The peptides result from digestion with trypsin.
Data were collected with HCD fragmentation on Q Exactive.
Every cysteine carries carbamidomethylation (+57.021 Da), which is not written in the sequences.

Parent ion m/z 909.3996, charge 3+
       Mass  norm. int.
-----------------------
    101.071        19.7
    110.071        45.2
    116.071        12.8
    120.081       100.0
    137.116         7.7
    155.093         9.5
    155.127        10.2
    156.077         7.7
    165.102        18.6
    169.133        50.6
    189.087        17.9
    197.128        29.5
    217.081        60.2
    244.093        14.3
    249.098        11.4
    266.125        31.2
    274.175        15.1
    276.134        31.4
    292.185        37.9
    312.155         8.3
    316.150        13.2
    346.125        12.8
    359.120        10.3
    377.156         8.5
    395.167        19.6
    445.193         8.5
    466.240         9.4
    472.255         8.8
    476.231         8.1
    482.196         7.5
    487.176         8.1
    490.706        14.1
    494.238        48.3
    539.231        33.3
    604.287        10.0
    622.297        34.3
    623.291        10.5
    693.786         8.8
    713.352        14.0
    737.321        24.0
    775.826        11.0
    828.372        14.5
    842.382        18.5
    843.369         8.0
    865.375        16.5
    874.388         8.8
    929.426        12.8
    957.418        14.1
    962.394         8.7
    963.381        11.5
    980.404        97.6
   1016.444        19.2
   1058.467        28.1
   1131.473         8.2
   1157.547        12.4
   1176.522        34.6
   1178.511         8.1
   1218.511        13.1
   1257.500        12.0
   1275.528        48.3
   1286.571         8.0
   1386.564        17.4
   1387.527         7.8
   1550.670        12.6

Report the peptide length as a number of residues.
It contains 24 residues.

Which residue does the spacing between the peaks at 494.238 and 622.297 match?
Gap: 128.059 | Match: glutamine (Q) | Residue mass: 128.059

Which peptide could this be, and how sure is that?
HQEVQDQDPVFQGSDSSGYQSDHK(+8) 99%

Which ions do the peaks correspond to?
101.071 = immonium Q, 110.071 = immonium H, 120.081 = immonium F, 137.116 = y1-H2O, 155.127 = y1, 169.133 = int PV-CO, 197.128 = int PV, 244.093 = int QD, 249.098 = b2-NH3, 266.125 = b2, 274.175 = y2-H2O, 276.134 = int FQ, 292.185 = y2, 312.155 = int DPV, 359.120 = int DQD, 377.156 = b3-H2O, 395.167 = b3, 466.240 = a4, 472.255 = int PVFQ, 476.231 = b4-H2O, 482.196 = b8-NH3++, 487.176 = int QDQD, 490.706 = b8++, 494.238 = b4, 539.231 = b9++, 604.287 = b5-H2O, 622.297 = b5, 693.786 = y13-NH3++, 737.321 = b6, 775.826 = y14++, 842.382 = y7, 865.375 = b7, 929.426 = y8, 962.394 = b8-H2O, 963.381 = b8-NH3, 980.404 = b8, 1016.444 = y9, 1131.473 = y10, 1176.522 = b10, 1218.511 = y11, 1275.528 = y12, 1386.564 = y13-NH3, 1550.670 = y14

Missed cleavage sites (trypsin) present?
Zero.

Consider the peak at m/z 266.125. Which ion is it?
The peak at m/z 266.125 is assigned to b2, which represents the first 2 residues (HQ), charge 1+.

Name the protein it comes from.
DNA-directed RNA polymerase I subunit RPA43 (POLR1F, Q3B726), residues 284 to 307.